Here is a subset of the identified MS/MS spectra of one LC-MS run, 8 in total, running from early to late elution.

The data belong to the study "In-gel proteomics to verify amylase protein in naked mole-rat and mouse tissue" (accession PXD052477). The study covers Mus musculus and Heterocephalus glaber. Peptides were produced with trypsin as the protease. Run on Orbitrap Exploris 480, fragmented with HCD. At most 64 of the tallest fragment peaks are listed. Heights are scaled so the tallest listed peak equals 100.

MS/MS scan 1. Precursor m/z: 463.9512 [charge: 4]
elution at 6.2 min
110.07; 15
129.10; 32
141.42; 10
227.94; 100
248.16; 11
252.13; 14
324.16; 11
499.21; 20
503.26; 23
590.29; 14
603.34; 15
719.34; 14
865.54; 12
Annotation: 503.26 -> y5 | 252.13 -> y5 2+ | 590.29 -> y6 +S | 719.34 -> y7 +E | 499.21 -> b9 2+ | 110.07 -> imm. H
Rank 1: SHRGEGEEDHESPSSGR
Certainty: 0.90
Share of listed intensity explained: 34%
Backbone bonds with an ion: 4 of 16
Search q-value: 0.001
Measured neutral mass: 1851.776 Da

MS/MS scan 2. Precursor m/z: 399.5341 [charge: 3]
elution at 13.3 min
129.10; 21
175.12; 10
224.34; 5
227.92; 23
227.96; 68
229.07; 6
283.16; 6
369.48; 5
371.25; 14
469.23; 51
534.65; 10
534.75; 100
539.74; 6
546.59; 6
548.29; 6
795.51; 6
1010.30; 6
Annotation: 175.12 -> y1 +R | 283.16 -> y4 2+ +FSR | 469.23 -> y8 2+ | 534.75 -> y9 2+ +M | 548.29 -> y4-NH3
Rank 1: KMGGEEFSRR
Certainty: 0.90
Share of listed intensity explained: 49%
Backbone bonds with an ion: 4 of 9
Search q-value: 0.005
Measured neutral mass: 1195.580 Da

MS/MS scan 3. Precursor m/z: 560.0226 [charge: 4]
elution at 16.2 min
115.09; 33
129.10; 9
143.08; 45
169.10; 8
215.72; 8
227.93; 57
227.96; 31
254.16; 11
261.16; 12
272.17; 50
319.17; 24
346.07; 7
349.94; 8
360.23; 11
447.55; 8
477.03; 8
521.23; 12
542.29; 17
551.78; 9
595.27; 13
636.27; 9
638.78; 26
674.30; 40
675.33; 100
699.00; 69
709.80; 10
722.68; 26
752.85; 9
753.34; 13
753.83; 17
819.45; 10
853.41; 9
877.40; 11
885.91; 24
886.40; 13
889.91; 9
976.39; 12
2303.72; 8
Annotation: 319.17 -> y3 +SGR | 521.23 -> y5 +SD | 976.39 -> y9 | 595.27 -> y11 2+ +GR | 638.78 -> y12 2+ +S | 674.30 -> y13 2+ +A | 709.80 -> y14 2+ +A | 753.34 -> y15 2+ +S | 885.91 -> y18 2+ +PPA | 675.33 -> y20 3+ +PR | 699.00 -> y21 3+ +A | 722.68 -> y22 3+ +A | 143.08 -> b2 +AA | 819.45 -> b9 | 877.40 -> y18-NH3 2+ | 115.09 -> a2 | 169.10 -> int. AP | 254.16 -> int. PR
Rank 1: AAAPRPPASAASGRPQDDSDSGR
Certainty: 0.99
Share of listed intensity explained: 61%
Backbone bonds with an ion: 12 of 22
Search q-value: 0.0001
Measured neutral mass: 2236.061 Da

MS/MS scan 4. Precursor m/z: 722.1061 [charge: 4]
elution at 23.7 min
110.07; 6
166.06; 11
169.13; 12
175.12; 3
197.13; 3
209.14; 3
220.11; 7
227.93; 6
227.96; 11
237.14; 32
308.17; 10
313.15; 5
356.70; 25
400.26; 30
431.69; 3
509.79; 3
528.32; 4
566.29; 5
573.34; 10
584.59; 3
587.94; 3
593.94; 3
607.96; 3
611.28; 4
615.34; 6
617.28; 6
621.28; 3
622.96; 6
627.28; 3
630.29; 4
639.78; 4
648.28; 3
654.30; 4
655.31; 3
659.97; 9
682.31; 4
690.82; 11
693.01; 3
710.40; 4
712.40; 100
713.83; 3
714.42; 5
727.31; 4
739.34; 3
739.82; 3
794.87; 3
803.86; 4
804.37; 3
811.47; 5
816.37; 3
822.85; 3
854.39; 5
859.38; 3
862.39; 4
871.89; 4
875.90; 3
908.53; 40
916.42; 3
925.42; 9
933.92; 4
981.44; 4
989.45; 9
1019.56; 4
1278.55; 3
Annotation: 400.26 -> y4 | 528.32 -> y6 +GA | 615.34 -> y7 +S | 712.40 -> y8 +P | 356.70 -> y8 2+ | 811.47 -> y9 +V | 908.53 -> y10 +P | 237.14 -> b2 +VH | 308.17 -> b3 +A | 862.39 -> b9 | 431.69 -> b9 2+ | 1278.55 -> b13 | 639.78 -> b13 2+ | 739.34 -> b15 2+ +KA | 803.86 -> b16 2+ +E | 854.39 -> b17 2+ +T | 925.42 -> b19 2+ +AA | 617.28 -> b19 3+ | 989.45 -> b20 2+ +Q | 659.97 -> b20 3+ | 1019.56 -> y11-NH3 | 509.79 -> y11-H2O 2+ | 916.42 -> b19-H2O 2+ | 209.14 -> a2 | 169.13 -> int. PV-CO | 197.13 -> int. PV | 313.15 -> int. PSGA | 110.07 -> imm. H
Rank 1: VHASGDASHTAEDKAETAAQPVPSGAPGVK
Certainty: 0.90
Share of listed intensity explained: 68%
Backbone bonds with an ion: 14 of 29
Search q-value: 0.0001
Measured neutral mass: 2884.395 Da

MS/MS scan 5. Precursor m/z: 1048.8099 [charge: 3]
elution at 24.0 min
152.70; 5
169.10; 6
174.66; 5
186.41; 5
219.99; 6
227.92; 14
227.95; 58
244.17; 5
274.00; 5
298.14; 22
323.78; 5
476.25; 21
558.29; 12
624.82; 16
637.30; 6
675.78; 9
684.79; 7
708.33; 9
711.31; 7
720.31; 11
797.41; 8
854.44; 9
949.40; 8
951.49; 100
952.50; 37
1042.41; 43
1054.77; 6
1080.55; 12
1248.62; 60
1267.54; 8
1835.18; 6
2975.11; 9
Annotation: 244.17 -> y2 +PK | 558.29 -> y6 | 854.44 -> y10 | 951.49 -> y11 +P | 476.25 -> y11 2+ | 1248.62 -> y14 +PAE | 624.82 -> y14 2+ | 1042.41 -> b11 | 684.79 -> b15 2+ | 720.31 -> b16 2+ +A | 675.78 -> b15-H2O 2+ | 169.10 -> int. PA | 298.14 -> int. AEP
Rank 1: SSEGASEGHAEPGATAAEQEPAEPGPAAGGEAPK
Certainty: 0.90
Share of listed intensity explained: 59%
Backbone bonds with an ion: 8 of 33
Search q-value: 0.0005
Protein match: Brain acid soluble protein 1 (Basp1, A0AAX6T1B8)
Measured neutral mass: 3143.408 Da

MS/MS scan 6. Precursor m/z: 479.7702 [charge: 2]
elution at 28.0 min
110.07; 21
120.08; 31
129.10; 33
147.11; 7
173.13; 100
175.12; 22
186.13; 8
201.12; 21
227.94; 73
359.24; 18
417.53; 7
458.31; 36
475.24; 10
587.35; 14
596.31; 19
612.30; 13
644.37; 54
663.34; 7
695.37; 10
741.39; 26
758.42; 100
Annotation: 175.12 -> y1 +R | 359.24 -> y3 +AI | 458.31 -> y4 +V | 587.35 -> y5 +E | 644.37 -> y6 +G | 758.42 -> y7 +N | 201.12 -> b2 +SL | 741.39 -> y7-NH3 | 173.13 -> a2
Rank 1: SLNGEVAIR
Certainty: 0.99
Share of listed intensity explained: 62%
Backbone bonds with an ion: 6 of 8
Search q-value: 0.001
Measured neutral mass: 957.526 Da

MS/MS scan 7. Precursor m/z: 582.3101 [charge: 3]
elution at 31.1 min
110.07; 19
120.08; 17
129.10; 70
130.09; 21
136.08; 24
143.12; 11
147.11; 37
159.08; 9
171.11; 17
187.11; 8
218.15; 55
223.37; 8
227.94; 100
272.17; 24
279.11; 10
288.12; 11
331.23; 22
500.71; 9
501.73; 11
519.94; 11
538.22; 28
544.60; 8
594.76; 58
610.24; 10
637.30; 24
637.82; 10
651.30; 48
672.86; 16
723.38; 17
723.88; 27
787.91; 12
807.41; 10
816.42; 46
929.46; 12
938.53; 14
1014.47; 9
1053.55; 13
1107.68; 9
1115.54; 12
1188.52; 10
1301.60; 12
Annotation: 147.11 -> y1 +K | 218.15 -> y2 +A | 331.23 -> y3 +I | 938.53 -> y8 | 1053.55 -> y9 +D | 672.86 -> y11 2+ +YK | 723.38 -> y12 2+ +T | 787.91 -> y13 2+ +E | 816.42 -> y14 2+ +G | 171.11 -> b2 +LG | 1188.52 -> b10 | 594.76 -> b10 2+ | 1301.60 -> b11 +I | 651.30 -> b11 2+ | 129.10 -> y1-H2O | 130.09 -> y1-NH3 | 807.41 -> y14-H2O 2+ | 143.12 -> a2 | 288.12 -> int. GET | 110.07 -> imm. H | 136.08 -> imm. Y | 723.88 -> y12 2+ iso1
Rank 1: LGETYKDHEDIIIAK
Certainty: 0.99
Share of listed intensity explained: 63%
Backbone bonds with an ion: 11 of 14
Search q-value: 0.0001
Protein match: Protein disulfide-isomerase (P4HB, G5BJ77)
Measured neutral mass: 1743.908 Da

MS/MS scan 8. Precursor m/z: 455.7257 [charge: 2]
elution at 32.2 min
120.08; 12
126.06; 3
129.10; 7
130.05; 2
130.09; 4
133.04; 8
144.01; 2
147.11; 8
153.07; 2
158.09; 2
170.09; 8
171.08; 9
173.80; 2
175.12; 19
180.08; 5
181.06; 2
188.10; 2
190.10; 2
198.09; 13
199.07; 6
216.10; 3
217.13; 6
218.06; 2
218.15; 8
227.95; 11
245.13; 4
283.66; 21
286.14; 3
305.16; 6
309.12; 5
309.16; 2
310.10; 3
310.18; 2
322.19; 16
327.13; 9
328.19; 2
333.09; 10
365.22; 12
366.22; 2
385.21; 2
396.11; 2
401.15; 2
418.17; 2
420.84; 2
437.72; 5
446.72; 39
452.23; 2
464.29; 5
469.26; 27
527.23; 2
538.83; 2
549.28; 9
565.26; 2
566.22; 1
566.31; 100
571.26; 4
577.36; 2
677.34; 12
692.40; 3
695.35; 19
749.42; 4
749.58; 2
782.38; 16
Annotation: 175.12 -> y1 +R | 322.19 -> y2 +F | 469.26 -> y3 +F | 566.31 -> y4 +P | 283.66 -> y4 2+ | 695.35 -> y5 +E | 782.38 -> y6 +S | 216.10 -> b2 +QS | 158.09 -> y1-NH3 | 305.16 -> y2-NH3 | 452.23 -> y3-NH3 | 549.28 -> y4-NH3 | 677.34 -> y5-H2O | 198.09 -> b2-H2O | 199.07 -> b2-NH3 | 327.13 -> b3-H2O | 571.26 -> b5-H2O | 188.10 -> a2 | 446.72 -> parent-H2O 2+ | 217.13 -> int. PF-CO | 245.13 -> int. PF | 120.08 -> imm. F
Rank 1: QSEPFFR
Certainty: 0.99
Share of listed intensity explained: 68%
Backbone bonds with an ion: 6 of 6
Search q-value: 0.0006
Measured neutral mass: 909.437 Da